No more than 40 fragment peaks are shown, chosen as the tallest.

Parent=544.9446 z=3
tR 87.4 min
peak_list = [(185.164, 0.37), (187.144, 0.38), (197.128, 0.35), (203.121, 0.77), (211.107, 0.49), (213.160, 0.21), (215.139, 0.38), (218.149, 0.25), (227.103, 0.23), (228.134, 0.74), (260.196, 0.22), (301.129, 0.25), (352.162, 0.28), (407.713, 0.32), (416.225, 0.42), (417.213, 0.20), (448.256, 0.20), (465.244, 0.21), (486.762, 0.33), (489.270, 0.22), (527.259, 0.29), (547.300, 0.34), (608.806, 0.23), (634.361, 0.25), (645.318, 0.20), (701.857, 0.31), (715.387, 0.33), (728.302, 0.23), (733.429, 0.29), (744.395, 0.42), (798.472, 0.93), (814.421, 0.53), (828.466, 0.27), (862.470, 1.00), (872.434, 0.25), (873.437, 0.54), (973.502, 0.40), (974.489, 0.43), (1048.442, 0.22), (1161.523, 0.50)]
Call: MVLKLEGEDEAEAAK, probability 0.90
PTMs: none | Chemical formula: C69H117N17O26S | Precursor mass error: +2.7 ppm | Share of listed intensity explained: 22% | From protein: Phosphocarrier protein HPr (ptsH, Q8KAF1) | Location: 61-75 | Order not shown by the fragments: M1-V2, E6-E10, A11-A13, A14-K15
Peak identities:
203.121  a2
228.134  b4-17^2
1161.523  y11
701.857  y13^2
218.149  y2
1048.442  y10
489.270  y5
645.318  y12^2

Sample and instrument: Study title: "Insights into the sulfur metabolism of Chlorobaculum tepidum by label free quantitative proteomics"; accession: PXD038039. The sample comes from Chlorobaculum tepidum TLS. Proteins were cut into peptides with trypsin. Ion dissociation was performed by HCD.